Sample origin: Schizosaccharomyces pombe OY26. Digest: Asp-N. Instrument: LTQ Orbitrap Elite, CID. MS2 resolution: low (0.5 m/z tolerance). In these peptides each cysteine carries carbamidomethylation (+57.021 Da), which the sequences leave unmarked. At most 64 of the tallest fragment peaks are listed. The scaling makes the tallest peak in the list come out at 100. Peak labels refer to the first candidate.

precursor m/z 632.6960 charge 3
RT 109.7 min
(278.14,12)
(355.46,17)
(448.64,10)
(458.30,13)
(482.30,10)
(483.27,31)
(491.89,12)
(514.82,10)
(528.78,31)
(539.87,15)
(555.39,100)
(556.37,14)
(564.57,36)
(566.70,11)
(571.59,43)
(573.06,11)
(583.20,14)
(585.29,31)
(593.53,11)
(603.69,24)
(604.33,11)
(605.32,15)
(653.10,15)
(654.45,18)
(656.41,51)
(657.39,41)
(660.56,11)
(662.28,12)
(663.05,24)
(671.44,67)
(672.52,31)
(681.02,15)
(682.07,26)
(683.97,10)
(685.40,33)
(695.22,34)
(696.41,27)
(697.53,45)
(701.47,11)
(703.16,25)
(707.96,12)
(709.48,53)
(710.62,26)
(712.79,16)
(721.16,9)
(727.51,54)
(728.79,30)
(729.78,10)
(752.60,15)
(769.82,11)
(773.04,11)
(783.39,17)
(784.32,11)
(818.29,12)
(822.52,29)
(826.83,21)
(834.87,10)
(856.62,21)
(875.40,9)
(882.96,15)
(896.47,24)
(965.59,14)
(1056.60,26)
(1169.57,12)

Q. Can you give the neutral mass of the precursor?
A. By the relation M = (m/z − 1.00728) × 3, M is 1895.066 Da.

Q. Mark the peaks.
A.
458.30  y_4
656.41  y_6 +TP
727.51  y_7 +A
654.45  b_6
783.39  b_7 +E
896.47  b_8 +I
1056.60  b_9 +C
528.78  b_9 2+
1169.57  b_10 +I
585.29  b_10 2+
826.83  b_15 2+
882.96  b_16 2+ +L
709.48  y_7-H2O
278.14  b_5 2+ or y_5 2+
555.39  y_5 or b_5
671.44  y_12 2+ or b_12 2+
710.62  y_7-H2O iso1
784.32  b_7 iso1

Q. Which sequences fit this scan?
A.
* DLIRGVEICIATPGRLL, very strong, 99%

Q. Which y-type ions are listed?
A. y4, y6 and y7.

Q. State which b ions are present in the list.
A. b6, b7, b8, b9, b10, b15 and b16.